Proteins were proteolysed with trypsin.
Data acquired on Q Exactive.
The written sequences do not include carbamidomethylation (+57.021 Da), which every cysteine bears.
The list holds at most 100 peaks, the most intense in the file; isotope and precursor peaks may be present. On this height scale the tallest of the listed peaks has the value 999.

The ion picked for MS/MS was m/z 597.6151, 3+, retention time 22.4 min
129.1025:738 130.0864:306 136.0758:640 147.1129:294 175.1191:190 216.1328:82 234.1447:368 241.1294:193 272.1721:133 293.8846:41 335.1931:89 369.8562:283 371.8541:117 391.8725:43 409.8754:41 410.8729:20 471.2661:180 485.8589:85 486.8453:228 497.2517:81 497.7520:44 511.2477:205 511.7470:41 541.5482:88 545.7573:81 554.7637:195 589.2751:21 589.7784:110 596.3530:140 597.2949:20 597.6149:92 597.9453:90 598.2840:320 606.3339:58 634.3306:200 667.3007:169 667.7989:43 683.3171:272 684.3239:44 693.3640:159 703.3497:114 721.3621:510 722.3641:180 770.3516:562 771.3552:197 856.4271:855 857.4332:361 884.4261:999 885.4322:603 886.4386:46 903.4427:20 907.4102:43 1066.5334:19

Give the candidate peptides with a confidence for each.
TRVNYSYHSSSSSTSK
Confidence: 0.99

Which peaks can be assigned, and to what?
b7 884.4261 | a7 856.4271 | y1-H2O 129.1025 | imm. Y 136.0758 | b7 isotope 885.4322 | y8 770.3516 | b6 721.3621 | y2 234.1447 | a7 isotope 857.4332 | y1-NH3 130.0864 | y1 147.1129 | y7 683.3171 | b8++ 511.2477 | b5 634.3306 | y8 isotope 771.3552 | b9++ 554.7637 | b2-NH3 241.1294 | b4 471.2661 | b6 isotope 722.3641 | a6 693.3640 | b6-H2O 703.3497 | parent+++ 597.6149 | parent+++ isotope 597.9453 | y3 335.1931 | y2-H2O 216.1328 | b9-H2O++ 545.7573 | a5 606.3339 | b7 2nd isotope 886.4386 | y7 isotope 684.3239 | y9 907.4102 | b8++ isotope 511.7470 | b10-H2O++ 589.2751

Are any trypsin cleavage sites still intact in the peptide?
Missed cleavages: 1; C-terminal to R2.

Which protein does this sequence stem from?
Protein VAC14 homolog (VAC14, Q9ZU97), residues 674 to 689 (shared; other genes: 3).

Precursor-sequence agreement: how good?
m/z (calc) = 597.6150; error = +0.2 ppm.

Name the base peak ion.
For m/z 884.4261, the assignment is b7: the first 7 residues (TRVNYSY), charge 1+.